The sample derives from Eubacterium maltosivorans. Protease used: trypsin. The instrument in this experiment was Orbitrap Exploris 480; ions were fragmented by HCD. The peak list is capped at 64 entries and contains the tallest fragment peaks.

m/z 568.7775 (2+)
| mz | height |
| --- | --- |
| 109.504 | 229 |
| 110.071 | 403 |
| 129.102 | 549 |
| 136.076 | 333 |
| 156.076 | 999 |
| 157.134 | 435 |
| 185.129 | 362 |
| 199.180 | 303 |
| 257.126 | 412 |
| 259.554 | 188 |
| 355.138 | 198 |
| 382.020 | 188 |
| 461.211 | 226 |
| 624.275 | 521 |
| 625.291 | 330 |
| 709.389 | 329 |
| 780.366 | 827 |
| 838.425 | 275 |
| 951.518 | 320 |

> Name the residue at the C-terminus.
Histidine [H].

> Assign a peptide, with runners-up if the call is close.
NNKGVYGFTH [99%]

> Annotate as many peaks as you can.
156.076 y(1)+
257.126 y(2)+
461.211 y(4)+
624.275 y(5)+
780.366 y(7)+
110.071 Imm-H
136.076 Imm-Y

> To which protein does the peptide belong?
Glutamate decarboxylase (CPZ25_017700, A0A4P9CDW7), residues 463 to 472.